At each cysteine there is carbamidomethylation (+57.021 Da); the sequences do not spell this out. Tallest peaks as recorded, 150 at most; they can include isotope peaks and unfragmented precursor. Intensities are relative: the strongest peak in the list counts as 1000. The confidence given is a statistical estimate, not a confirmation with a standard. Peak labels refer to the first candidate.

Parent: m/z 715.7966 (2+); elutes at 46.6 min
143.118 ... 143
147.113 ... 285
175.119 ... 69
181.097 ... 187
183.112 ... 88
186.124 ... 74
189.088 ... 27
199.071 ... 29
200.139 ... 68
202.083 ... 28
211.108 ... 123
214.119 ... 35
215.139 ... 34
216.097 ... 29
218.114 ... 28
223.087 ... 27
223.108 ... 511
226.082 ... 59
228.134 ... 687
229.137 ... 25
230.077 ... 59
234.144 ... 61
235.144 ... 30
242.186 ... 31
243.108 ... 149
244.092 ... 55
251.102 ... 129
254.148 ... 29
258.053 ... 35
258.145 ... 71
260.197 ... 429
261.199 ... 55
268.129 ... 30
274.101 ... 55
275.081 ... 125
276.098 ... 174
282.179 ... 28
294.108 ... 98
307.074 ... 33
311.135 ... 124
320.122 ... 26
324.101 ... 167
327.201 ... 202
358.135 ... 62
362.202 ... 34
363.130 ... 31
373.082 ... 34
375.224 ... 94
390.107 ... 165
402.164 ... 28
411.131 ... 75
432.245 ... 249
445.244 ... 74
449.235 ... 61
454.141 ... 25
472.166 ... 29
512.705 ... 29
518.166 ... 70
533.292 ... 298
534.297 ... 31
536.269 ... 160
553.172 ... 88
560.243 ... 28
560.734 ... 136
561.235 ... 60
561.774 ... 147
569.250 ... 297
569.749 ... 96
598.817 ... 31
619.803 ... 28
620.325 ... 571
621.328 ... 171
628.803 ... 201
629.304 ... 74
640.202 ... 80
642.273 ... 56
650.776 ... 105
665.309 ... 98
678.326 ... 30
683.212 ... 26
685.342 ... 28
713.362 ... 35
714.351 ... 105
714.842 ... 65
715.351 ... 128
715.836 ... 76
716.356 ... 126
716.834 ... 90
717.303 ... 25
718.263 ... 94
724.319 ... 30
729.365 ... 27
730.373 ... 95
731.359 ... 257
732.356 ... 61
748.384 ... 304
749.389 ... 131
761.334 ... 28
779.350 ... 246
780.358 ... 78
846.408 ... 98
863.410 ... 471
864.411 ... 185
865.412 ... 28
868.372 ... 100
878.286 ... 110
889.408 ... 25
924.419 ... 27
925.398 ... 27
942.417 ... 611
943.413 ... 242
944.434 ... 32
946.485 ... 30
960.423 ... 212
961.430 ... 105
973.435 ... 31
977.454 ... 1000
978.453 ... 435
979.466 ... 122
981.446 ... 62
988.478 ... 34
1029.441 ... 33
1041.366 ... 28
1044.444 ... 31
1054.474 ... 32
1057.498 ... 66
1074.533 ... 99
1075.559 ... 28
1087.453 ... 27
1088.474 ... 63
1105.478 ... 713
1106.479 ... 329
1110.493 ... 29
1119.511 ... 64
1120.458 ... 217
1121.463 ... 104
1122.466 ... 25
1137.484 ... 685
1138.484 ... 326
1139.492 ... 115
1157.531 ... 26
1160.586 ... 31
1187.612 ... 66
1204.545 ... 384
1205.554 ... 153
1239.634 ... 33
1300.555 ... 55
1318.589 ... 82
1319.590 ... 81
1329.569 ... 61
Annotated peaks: 147.113 = y(1) +K, 260.197 = y(2) +I, 375.224 = y(3) +D, 432.245 = y(4) +G, 533.292 = y(5) +T, 620.325 = y(6) +S, 748.384 = y(7) +Q, 863.410 = y(8) +D, 977.454 = y(9) +N, 1137.484 = y(10) +C, 569.250 = y(10)++, 1300.555 = y(11) +Y, 650.776 = y(11)++, 294.108 = b(2) +[Carbamyl]-SY, 454.141 = b(3) +C, 683.212 = b(5) +ND, 242.186 = y(2)-H2O, 730.373 = y(7)-H2O, 731.359 = y(7)-NH3, 960.423 = y(9)-NH3, 1120.458 = y(10)-NH3, 560.243 = y(10)-H2O++, 560.734 = y(10)-NH3++, 276.098 = b(2)-H2O, 189.088 = internal ST, 202.083 = internal ND-CO, 216.097 = internal QS, 230.077 = internal ND, 244.092 = internal DQ, 274.101 = internal TGD, 275.081 = internal CN, 324.101 = internal YC, 358.135 = internal NDQ, 390.107 = internal CND, 518.166 = internal CNDQ, 553.172 = internal YCND, 261.199 = y(2) 13C, 534.297 = y(5) 13C, 561.235 = y(10)-NH3++ 13C, 569.749 = y(10)++ 13C, 621.328 = y(6) 13C, 732.356 = y(7)-NH3 13C, 749.389 = y(7) 13C, 864.411 = y(8) 13C, 865.412 = y(8) 13C2, 961.430 = y(9)-NH3 13C, 978.453 = y(9) 13C, 1121.463 = y(10)-NH3 13C, 1122.466 = y(10)-NH3 13C2, 1138.484 = y(10) 13C, 1139.492 = y(10) 13C2
Best hit: [Carbamyl]-SYCNDQSTGDIK (prob. 0.99)
Modifications: carbamylation on the N-terminus
Precursor error: +0.5 ppm
Intensity explained: 48%
Residues the ladder does not order: none

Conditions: The origin of the sample is Homo sapiens. The sample: strain: NB4; material: cells; medium: RPMI-1640; method: label-free nanoLC-MS/MS, Q Exactive, Top10 HCD. The peptides result from digestion with trypsin. Tandem mass spectra were obtained by HCD.